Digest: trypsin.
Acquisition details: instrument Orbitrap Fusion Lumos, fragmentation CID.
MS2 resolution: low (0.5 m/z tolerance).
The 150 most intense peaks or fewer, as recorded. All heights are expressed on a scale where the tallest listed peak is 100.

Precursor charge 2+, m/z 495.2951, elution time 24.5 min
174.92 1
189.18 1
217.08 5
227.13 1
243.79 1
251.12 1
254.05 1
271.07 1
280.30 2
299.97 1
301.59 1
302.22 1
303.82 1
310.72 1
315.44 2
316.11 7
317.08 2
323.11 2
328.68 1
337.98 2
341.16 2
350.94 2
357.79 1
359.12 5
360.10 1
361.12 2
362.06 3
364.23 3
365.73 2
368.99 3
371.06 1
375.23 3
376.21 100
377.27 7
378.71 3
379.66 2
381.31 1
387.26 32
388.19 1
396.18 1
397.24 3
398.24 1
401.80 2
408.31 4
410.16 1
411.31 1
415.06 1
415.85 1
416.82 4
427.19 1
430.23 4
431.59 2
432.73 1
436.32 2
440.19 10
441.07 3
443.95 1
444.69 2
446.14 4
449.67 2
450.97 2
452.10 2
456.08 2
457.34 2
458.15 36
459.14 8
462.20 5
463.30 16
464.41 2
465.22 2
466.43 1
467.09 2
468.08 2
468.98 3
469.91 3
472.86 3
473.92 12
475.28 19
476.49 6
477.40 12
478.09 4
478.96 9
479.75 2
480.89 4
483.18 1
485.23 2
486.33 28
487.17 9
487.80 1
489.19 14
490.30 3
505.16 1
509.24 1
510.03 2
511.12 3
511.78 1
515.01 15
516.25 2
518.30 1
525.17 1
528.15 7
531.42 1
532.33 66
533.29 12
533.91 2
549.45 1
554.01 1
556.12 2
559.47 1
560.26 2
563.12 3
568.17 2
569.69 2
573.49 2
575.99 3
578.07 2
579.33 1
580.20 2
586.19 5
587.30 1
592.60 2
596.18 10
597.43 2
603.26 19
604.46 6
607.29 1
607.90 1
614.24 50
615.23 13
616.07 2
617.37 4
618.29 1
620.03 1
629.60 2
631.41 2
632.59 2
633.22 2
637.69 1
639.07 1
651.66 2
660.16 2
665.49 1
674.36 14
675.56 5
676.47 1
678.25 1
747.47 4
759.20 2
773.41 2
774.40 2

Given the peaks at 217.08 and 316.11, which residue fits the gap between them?
A gap of 99.03 fits valine (V), residue mass 99.07.

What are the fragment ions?
217.08 (b2), 316.11 (b3), 376.21 (y1), 377.27 (y1 isotope), 387.26 (y6²⁺ or b4), 440.19 (b5-H2O), 441.07 (b5-H2O isotope), 458.15 (b5), 459.14 (b5 isotope), 475.28 (y2), 486.33 (p-H2O²⁺), 532.33 (y3), 533.29 (y3 isotope), 596.18 (b7-H2O), 603.26 (y4), 614.24 (b7), 615.23 (b7 isotope), 674.36 (y5)

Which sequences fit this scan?
SEVAAGVK[+229.1629]
Match probability: 99%

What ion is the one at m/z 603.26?
m/z 603.26 is due to y4, that is, the last 4 residues (AGVK), charge 1+.

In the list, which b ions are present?
b2, b3, b5 and b7.

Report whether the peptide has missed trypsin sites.
No, none.

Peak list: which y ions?
y1, y2, y3, y4 and y5.